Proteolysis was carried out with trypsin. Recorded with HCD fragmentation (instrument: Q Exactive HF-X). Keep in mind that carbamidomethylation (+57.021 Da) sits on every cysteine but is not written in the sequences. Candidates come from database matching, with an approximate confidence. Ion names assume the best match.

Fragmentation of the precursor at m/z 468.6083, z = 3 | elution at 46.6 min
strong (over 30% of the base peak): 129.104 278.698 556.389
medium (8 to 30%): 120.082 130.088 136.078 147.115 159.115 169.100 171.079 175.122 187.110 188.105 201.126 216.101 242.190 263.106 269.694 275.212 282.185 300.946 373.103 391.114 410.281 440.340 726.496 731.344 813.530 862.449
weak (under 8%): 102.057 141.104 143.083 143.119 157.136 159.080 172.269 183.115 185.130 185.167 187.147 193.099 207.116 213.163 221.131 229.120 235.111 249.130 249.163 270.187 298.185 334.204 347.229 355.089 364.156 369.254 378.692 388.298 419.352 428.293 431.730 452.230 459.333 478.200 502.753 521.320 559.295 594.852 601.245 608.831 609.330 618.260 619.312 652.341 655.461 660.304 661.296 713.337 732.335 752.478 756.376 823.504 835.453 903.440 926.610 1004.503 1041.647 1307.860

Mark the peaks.
y1 147.115, y2 275.212, y3 388.298, y4 459.333, y5 556.389, y5^2+ 278.698, y6 655.461, y7 726.496, y8 813.530, y9 926.610, y10 1041.647, y10^2+ 521.320, b2 216.101, b4 478.200, y1-18 129.104, y1-17 130.088, y5-17^2+ 270.187, b6-18 660.304, b6-17 661.296, b7-18 731.344, b7-17 732.335, a2 188.105, int(PA-28) 141.104, int(AI-28) 157.136, int(SA) 159.080, int(PA) 169.100, int(LS-18) 183.115, int(AI) 185.130, int(LS) 201.126, int(DL) 229.120, int(FD-28) 235.111, int(IK) 242.190, int(FD) 263.106, int(PAI) 282.185, int(TFD) 364.156, int(PAIK) 410.281, F immonium 120.082

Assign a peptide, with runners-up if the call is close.
NTFDLSAVPAIKK
Certainty: almost certain

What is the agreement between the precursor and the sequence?
m/z (calc) = 468.6013; error = +15.0 ppm.

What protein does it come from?
3-deoxy-7-phosphoheptulonate synthase (aroF, A0AAW8R6B0, Carnobacterium divergens), residues 248 to 260; the same sequence is also encoded elsewhere (other genes: 1).

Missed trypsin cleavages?
Missed cleavages: 1; C-terminal to K12.

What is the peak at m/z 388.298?
It is y3 at m/z 388.298: the last 3 residues (IKK), charge 1+.